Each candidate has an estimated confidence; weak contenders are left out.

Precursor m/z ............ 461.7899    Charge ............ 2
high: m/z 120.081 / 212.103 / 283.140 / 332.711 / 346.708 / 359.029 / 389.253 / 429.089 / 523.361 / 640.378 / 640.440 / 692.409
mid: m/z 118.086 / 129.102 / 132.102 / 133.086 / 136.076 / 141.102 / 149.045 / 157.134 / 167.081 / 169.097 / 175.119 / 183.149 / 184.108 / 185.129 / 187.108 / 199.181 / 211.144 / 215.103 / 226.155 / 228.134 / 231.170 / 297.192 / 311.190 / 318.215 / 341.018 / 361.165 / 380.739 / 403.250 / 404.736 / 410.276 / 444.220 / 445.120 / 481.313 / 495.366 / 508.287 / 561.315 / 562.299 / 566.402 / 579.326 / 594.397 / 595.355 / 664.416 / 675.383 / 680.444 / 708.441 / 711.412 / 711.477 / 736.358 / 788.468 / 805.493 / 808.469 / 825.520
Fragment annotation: 118.09 (y1); 231.17 (y2); 640.44 (y6); 711.48 (y7); 825.52 (y8); 212.10 (b2); 283.14 (b3); 508.29 (b5); 579.33 (b6); 692.41 (b7); 346.71 (b7 2+); 805.49 (b8); 403.25 (b8 2+); 561.32 (b6-H2O); 562.30 (b6-NH3); 675.38 (b7-NH3); 788.47 (b8-NH3); 184.11 (a2); 664.42 (a7); 297.19 (int(APK)); 410.28 (int(PKAL)); 523.36 (int(PKALI))
Peptide candidates: {"PNAPKALIV": 0.99}
Molecular formula: C43H75N11O11; Calculated mass: 921.5648 Da; Mass error: +0.5 ppm; Share of listed intensity explained: 37%; Backbone bonds with an ion: 7 of 8; Taxon: Homo sapiens; Precursor neutral mass: 921.565 Da

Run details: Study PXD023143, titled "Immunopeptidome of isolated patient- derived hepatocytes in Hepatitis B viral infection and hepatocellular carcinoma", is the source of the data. Sample: Homo sapiens. Sample conditions: extract: HLA-I bound peptides (immunoprecipitation). The peptides were analyzed without enzymatic digestion. Mass spectrometer Orbitrap Fusion Lumos, fragmentation HCD.